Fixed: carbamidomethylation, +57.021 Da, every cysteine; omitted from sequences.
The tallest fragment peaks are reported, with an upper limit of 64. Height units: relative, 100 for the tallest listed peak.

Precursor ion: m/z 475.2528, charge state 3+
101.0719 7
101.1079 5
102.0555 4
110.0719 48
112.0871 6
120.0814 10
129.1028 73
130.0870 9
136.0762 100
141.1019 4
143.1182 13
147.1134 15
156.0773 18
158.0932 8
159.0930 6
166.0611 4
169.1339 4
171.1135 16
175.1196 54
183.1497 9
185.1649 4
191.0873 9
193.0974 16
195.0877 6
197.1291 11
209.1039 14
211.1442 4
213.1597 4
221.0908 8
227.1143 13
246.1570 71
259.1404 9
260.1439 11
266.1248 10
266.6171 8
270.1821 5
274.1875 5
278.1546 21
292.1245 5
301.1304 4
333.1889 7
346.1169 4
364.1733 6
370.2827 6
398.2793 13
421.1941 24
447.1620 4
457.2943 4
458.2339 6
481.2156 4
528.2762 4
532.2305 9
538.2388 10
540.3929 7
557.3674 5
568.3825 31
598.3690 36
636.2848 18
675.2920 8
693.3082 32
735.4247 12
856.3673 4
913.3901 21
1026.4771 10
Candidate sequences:
* KVAVLGYGSQGHAH - 0.99
Modified residues: none | Elemental formula: C63H98N20O18 | Theoretical neutral mass: 1422.7368 Da | Precursor mass error: -0.2 ppm | Intensity explained: 52% | Bond coverage: 9 of 13 | Protein: Ketol-acid reductoisomerase (NADP(+)) (ilvC, A0ABY3YYL1) | Position in protein: 19-32 | Protein's organism: Streptomyces rimosus | Measured neutral mass: 1422.737 Da | Termini: one end was not made by the enzyme | Order not fixed by the main ion series: K1-V4, S9-Q10
Labelled peaks: y1 156.0773 | y2 227.1143 | y3 364.1733 | y4 421.1941 | y6 636.2848 | y7 693.3082 | y8 856.3673 | y9 913.3901 | y10 1026.4771 | b4 398.2793 | b6 568.3825 | y2-18 209.1039 | y5-17 532.2305 | y5-17^2 266.6171 | y7-18 675.2920 | b2-17 211.1442 | b3-18^2 141.1019 | a1 101.1079 | a4 370.2827 | int(VA-28) 143.1182 | int(VA) 171.1135 | int(VL-28) 185.1649 | int(GY-28) 193.0974 | int(GH) 195.0877 | int(VL) 213.1597 | int(GY) 221.0908 | int(GHA) 266.1248 | int(VAV) 270.1821 | immonium Q 101.0719 | immonium H 110.0719 | immonium Y 136.0762

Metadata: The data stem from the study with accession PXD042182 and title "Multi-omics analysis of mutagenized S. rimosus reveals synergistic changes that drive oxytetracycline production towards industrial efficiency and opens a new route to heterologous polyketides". This one is from Streptomyces rimosus subsp. rimosus. Digestion enzyme: trypsin. The data come from Q Exactive HF. Note that fragments of known charge are reported as if singly charged.